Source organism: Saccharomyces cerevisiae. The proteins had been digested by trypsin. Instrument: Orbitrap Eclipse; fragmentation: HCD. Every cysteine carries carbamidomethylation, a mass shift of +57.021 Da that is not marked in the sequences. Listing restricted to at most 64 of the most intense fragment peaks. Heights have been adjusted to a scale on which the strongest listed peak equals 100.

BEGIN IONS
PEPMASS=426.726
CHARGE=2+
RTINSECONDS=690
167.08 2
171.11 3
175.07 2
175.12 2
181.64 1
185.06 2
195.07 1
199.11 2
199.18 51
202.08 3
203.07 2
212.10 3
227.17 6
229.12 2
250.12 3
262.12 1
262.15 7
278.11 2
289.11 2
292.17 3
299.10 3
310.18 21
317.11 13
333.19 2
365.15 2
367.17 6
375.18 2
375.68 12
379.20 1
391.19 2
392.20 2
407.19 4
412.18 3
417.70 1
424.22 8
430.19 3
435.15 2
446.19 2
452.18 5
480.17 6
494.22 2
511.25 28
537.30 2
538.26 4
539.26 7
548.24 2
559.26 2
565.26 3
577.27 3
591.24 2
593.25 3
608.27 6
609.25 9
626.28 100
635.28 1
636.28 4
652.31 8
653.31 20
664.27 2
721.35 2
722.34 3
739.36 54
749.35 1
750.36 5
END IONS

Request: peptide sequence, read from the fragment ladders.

The neutral mass calculated from the precursor m/z 426.726 and charge 2+ is 851.437 Da.

From the C-terminus, the y series, with water plus one proton (19.018) as its origin:
y2 310.18: +291.16 = a gap consistent with K + Y
y3 424.22: +114.04 = N
y4 511.25: +87.03 = S
y5 626.28: +115.03 = D
y6 739.36: +113.08 = L/I
From the last y ion to the intact peptide (MH+): 113.08 = L/I

From these steps alone: LLDSN[gap 291.16]. Each L may be isoleucine.

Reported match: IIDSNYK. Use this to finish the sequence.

291.16 Da is YK, whose residues add up to 291.158.
Peptide mass: 851.439 Da (calculated).

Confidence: confident, 99%
Matched peaks: 175.07 internal DS-CO, 185.06 internal DS-H2O, 199.18 a2, 202.08 internal SN, 203.07 internal DS, 227.17 b2, 229.12 internal ID, 250.12 internal NY-CO, 278.11 internal NY, 292.17 y2-H2O, 299.10 internal DSN-H2O, 310.18 y2, 317.11 internal DSN, 365.15 internal SNY, 407.19 y3-NH3, 424.22 y3, 430.19 internal IDSN, 480.17 internal DSNY, 494.22 y4-NH3, 511.25 y4, 608.27 y5-H2O, 609.25 y5-NH3, 626.28 y5, 721.35 y6-H2O, 722.34 y6-NH3, 739.36 y6